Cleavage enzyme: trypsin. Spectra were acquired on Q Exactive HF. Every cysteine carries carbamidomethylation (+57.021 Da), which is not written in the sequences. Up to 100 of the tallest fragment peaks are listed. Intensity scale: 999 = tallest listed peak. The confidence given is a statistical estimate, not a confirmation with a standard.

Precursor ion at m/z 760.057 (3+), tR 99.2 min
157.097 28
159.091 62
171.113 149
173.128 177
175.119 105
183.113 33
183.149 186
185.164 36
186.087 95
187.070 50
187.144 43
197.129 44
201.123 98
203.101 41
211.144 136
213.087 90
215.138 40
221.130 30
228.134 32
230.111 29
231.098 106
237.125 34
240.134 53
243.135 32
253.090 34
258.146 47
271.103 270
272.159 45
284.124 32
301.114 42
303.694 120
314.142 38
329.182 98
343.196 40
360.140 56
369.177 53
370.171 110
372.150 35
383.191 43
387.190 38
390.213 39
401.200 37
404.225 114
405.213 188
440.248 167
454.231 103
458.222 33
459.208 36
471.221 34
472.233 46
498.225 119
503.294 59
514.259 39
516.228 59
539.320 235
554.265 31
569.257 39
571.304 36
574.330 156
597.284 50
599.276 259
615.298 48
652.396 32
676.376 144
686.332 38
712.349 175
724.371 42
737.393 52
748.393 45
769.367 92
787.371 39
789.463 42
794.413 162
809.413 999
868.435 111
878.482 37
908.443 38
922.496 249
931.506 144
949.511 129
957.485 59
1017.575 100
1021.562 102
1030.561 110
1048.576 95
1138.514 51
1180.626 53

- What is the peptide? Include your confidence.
  1. GVTEEVATVADGQVLPITQVHD, 0.99

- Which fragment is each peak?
  y7+ (809.41) | y2+ (271.10) | y5+ (599.28) | y8+ (922.50) | internal-PITQV (539.32) | y7++ (405.21) | internal-LP-CO (183.15) | internal-VT-CO (173.13) | y6+ (712.35) | internal-PITQ (440.25) | internal-VA (171.11) | internal-PITQVH (676.38) | internal-LP (211.14) | y4+ (498.23) | b9-H2O+ (868.44) | y3+ (370.17) | internal-TE (231.10) | y9+ (1021.56) | internal-TQV (329.18) | internal-VT (201.12) | internal-GQ (186.09) | b8-H2O+ (769.37) | internal-TE-H2O (213.09) | b10+ (957.49) | b5+ (516.23) | internal-TEE (360.14) | b4-H2O+ (369.18) | b3-H2O+ (240.13) | y14-H2O++ (737.39) | b6-H2O+ (597.28) | internal-AD (187.07) | b6+ (615.30) | b3+ (258.15) | internal-VAT (272.16) | internal-IT-H2O (197.13) | internal-IT-CO (187.14) | internal-DGQ (301.11) | internal-TE-CO (203.10) | internal-ITQ (343.20) | internal-IT (215.14) | b8+ (787.37) | b7+ (686.33) | b4+ (387.19) | internal-EVAT (401.20) | internal-VTEE (459.21) | internal-ADGQ (372.15) | y2-H2O+ (253.09) | internal-VT-H2O (183.11) | internal-QV (228.13) | internal-TQ (230.11) | b2+ (157.10)

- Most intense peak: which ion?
  What appears at m/z 809.413 is y7+, namely the last 7 residues (PITQVHD), charge 1+.

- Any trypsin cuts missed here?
  Count: 0.

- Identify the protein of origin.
  PTS transporter subunit EIIC (IGS65_007030, A0AAX1K1K8), residues 578 to 599; it is shared, with other genes numbering 1.

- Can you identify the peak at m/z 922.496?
  The ion observed at m/z 922.496 is y8+. It represents the last 8 residues (LPITQVHD), charge 1+.